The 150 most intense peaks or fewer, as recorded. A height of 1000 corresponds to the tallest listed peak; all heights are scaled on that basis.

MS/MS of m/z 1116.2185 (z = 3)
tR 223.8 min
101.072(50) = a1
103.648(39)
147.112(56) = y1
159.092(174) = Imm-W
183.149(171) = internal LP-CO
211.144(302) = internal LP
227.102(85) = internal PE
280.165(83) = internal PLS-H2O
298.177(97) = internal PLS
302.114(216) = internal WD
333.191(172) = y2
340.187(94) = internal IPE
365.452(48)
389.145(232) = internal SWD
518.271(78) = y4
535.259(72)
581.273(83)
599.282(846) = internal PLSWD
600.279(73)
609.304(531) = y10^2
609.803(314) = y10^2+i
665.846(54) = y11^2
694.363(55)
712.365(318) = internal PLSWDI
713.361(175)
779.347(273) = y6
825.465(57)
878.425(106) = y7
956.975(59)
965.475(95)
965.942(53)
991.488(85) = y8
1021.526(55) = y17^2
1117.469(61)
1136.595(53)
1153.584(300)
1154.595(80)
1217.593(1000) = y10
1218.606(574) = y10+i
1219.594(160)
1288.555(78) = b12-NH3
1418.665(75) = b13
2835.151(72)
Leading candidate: QDSLSSQNQFGILPLSWDIPELVNM[Oxidation]GQWK (confidence 90%)
Mods: oxidation on M25; Formula: C150H228N38O47S; Theoretical neutral mass: 3345.6340 Da; Share of listed intensity explained: 80%; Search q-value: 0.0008; Stretches of unproven order: Q1-I12, P14-D18, P20-E21, N24-M25, G26-Q27

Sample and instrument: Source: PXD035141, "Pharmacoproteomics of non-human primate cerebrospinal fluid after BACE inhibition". Biological source: Macaca mulatta. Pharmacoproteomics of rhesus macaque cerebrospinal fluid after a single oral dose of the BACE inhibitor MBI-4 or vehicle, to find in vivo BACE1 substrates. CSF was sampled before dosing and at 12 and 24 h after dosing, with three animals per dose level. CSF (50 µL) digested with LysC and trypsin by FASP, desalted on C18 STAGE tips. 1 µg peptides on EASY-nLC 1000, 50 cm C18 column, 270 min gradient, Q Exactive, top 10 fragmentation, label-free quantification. Recorded for this sample: material: cerebrospinal fluid. Proteins were subjected to digestion with trypsin. The fragmentation method was HCD, and the measurements were made on Q Exactive.